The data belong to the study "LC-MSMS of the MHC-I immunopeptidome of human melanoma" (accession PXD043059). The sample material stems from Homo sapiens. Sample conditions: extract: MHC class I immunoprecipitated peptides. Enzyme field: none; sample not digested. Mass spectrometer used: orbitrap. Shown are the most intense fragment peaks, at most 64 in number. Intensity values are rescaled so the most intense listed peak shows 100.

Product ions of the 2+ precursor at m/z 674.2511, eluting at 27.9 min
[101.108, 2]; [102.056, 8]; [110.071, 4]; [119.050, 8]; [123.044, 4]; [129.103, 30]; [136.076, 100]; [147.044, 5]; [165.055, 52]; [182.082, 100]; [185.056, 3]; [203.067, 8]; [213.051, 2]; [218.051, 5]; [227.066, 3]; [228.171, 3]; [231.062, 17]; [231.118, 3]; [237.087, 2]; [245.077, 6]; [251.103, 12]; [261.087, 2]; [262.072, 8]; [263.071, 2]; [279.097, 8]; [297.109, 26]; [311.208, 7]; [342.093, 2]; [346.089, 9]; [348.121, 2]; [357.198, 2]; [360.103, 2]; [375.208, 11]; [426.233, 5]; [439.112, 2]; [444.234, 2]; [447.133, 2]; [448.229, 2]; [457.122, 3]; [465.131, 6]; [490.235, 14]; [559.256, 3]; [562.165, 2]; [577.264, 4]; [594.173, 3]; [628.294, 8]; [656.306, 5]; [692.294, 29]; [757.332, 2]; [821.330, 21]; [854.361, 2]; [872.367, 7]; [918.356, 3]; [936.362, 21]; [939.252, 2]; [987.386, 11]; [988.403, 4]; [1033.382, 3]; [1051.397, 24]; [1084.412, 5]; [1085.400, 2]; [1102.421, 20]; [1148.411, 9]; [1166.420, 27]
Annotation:
182.08	y1 +Y
297.11	y2 +D
228.17	b2 +KV
375.21	b3 +M(+15.99)
490.24	b4 +D
577.26	b5 +S
692.29	b6 +D
821.33	b7 +E
936.36	b8 +D
1051.40	b9 +D
1166.42	b10 +D
279.10	y2-H2O
311.21	b3-CH4SO
357.20	b3-H2O
426.23	b4-CH4SO
559.26	b5-H2O
628.29	b6-CH4SO
872.37	b8-CH4SO
918.36	b8-H2O
987.39	b9-CH4SO
1033.38	b9-H2O
1102.42	b10-CH4SO
1148.41	b10-H2O
101.11	a1
185.06	internal DS-H2O
203.07	internal DS
227.07	internal DE-H2O
231.06	internal DD
245.08	internal DE
263.07	internal M(+15.99)D
342.09	internal DED-H2O
346.09	internal DDD
360.10	internal DED
465.13	internal M(+15.99)DSD
102.06	imm(E)
136.08	imm(Y)
Candidate sequences: {"KVM(+15.99)DSDEDDDY": "confident"}
Error: +4.2 ppm
Explained intensity: 75%
Bond coverage: 9 of 10
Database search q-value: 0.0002
Taxon: Homo sapiens
Precursor neutral mass: 1346.488 Da
Order taken from the database: K1-V2